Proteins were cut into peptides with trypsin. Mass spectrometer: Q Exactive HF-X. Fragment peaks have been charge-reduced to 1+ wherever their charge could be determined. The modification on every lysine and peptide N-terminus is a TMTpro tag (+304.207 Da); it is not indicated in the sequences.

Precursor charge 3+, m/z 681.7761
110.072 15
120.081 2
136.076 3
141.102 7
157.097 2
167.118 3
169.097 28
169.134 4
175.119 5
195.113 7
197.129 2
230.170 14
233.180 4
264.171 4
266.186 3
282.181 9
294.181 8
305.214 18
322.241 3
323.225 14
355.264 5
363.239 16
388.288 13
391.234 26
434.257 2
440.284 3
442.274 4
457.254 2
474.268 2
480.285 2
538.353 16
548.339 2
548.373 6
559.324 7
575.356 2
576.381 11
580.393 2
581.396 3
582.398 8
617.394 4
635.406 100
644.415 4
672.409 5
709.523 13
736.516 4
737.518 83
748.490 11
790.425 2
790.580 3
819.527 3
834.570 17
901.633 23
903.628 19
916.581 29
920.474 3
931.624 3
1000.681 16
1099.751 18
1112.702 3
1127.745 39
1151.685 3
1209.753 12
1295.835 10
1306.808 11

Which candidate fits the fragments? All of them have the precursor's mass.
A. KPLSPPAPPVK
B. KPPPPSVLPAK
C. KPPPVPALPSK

C fits best.

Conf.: high
Annotation:
538.35	y2
635.41	y3
748.49	y4
819.53	y5
916.58	y6
1112.70	y8
1209.75	y9
1306.81	y10
737.52	b1
834.57	b2
931.62	b3
1127.75	b5
1295.84	b7
617.39	y3-18
548.34	y8-17^2+
709.52	a1
903.63	a3
1099.75	a5
141.10	int. PA-28
167.12	int. PP-28
169.10	int. PA
169.13	int. PV-28
195.11	int. PP
197.13	int. PV
282.18	int. PAL
294.18	int. PPV
391.23	int. PPPV
559.32	int. PPPVPA
575.36	int. PPVPAL
305.21	cleaved tag